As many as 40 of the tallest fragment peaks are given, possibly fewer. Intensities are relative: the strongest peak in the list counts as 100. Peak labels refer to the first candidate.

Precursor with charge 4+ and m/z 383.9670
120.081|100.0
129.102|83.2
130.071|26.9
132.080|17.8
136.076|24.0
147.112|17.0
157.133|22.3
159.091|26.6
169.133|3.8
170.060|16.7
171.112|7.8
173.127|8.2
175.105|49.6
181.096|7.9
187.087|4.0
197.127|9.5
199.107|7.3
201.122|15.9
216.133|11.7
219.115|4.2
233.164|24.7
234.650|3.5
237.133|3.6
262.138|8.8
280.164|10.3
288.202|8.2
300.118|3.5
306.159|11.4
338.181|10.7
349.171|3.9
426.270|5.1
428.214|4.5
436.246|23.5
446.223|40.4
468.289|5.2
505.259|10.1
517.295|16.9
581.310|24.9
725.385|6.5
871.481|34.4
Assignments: 147.112 (y1), 262.138 (y2), 349.171 (y3), 446.223 (y4), 871.481 (y8), 436.246 (y8²⁺), 129.102 (y1-H2O), 428.214 (y4-H2O), 233.164 (a2), 300.118 (internal PSD), 426.270 (internal KPTV), 120.081 (imm F), 159.091 (imm W)
Peptide candidates:
  LFWSKPTVKPSDK | highly likely, 90%
PTMs: none
Molecular formula: C73H113N17O19
Calculated monoisotopic mass: 1531.8399 Da
Precursor mass error: -0.6 ppm
Explained intensity: 52%
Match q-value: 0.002
Protein: CD109 antigen (Cd109, Q8R422)
Protein positions: 563-575
Measured neutral mass: 1531.839 Da

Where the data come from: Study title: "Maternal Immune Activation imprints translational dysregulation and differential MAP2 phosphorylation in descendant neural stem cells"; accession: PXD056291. The origin of the sample is Mus musculus. The protein sample was treated with trypsin for digestion. Instrument for these spectra: Q Exactive.